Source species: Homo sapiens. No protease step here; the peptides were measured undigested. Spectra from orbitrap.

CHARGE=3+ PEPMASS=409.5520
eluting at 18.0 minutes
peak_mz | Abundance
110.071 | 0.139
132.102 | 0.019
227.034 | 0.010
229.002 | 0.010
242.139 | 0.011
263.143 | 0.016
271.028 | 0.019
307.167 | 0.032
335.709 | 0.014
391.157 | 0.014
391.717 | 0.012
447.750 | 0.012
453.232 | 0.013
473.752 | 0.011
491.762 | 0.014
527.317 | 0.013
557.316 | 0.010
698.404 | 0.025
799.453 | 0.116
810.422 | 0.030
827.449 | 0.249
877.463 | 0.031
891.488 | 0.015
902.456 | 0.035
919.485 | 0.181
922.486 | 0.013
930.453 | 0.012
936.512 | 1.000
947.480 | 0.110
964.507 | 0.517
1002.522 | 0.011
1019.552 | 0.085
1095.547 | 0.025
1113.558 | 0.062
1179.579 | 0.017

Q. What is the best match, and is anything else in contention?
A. RRKEQEHMI (confidence 99%)

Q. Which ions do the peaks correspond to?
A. 110.071: Imm-H, 132.102: y1+, 263.143: y2+, 473.752: b7-H2O++, 698.404: b5+, 799.453: a6+, 810.422: b6-NH3+, 827.449: b6+, 936.512: a7+, 947.480: b7-NH3+, 964.507: b7+, 1095.547: b8+

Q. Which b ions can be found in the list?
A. b5, b6, b7 and b8.

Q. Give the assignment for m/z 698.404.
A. m/z 698.404 is due to b5+, that is, the first 5 residues (RRKEQ), charge 1+.

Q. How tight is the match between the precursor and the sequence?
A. Compared with the calculated m/z (409.5523), the error amounts to -0.7 ppm.

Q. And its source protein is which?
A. ATP synthase peripheral stalk subunit b, mitochondrial (ATP5PB, P24539), residues 208 to 216.